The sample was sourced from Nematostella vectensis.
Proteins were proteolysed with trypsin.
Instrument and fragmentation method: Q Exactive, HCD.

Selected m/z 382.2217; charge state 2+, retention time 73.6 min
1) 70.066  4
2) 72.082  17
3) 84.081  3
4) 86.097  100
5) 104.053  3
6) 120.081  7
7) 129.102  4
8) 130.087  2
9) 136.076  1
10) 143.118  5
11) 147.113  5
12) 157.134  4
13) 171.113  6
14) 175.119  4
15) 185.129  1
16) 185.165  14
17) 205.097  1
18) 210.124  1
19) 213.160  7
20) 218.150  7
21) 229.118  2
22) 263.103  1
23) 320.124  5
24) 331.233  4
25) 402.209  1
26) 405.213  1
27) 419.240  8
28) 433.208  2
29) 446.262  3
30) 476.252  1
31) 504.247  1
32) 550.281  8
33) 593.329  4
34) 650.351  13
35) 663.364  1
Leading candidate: LGFDLAK
Estimated confidence: firm, 99%
Modifications: none; Elemental formula: C36H58N8O10; Theoretical neutral mass: 762.4276 Da; Intensity explained: 71%; From protein: ribose-phosphate diphosphokinase (NEMVEDRAFT_v1g180130, A7RNC7); Protein positions: 23-29; Precursor neutral mass: 762.429 Da; Order not shown by the fragments: none
Fragment annotation: 147.113 [y1]; 218.150 [y2]; 331.233 [y3]; 446.262 [y4]; 593.329 [y5]; 650.351 [y6]; 171.113 [b2]; 433.208 [b4]; 129.102 [y1-H2O]; 130.087 [y1-NH3]; 143.118 [a2]; 405.213 [a4]; 157.134 [int. LA-CO]; 185.129 [int. LA]; 205.097 [int. GF]; 229.118 [int. DL]; 263.103 [int. FD]; 320.124 [int. GFD]; 84.081 [imm K-NH3]; 86.097 [imm L/I]; 120.081 [imm F]